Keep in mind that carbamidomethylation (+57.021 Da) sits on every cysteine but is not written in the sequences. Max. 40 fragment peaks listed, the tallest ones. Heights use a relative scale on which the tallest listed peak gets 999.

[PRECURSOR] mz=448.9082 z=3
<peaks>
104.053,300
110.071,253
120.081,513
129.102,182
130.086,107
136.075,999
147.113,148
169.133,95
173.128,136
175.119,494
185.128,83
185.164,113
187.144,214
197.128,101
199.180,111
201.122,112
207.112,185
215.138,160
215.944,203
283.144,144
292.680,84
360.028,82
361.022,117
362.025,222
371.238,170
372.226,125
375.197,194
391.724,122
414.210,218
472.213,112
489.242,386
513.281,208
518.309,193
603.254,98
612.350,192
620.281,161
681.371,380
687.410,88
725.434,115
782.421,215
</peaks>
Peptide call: YLHVVLMNAER (almost certain)
Modified residues: none; Elemental formula: C60H97N17O16S; Calculated mass: 1343.7020 Da; Precursor error: +0.6 ppm; Matched intensity: 46%; Bonds covered: 7 of 10; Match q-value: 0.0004; Order taken from the database: Y1-H3, A9-E10
What each peak is: 104.053 (imm. M); 110.071 (imm. H); 136.075 (imm. Y); 175.119 (y1); 375.197 (y3); 414.210 (b3); 472.213 (y4-NH3); 489.242 (y4); 513.281 (b4); 603.254 (y5-NH3); 612.350 (b5); 620.281 (y5); 725.434 (b6)

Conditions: Proteolytic enzyme: trypsin. Fragment spectra were generated by HCD and measured on Q Exactive HF-X.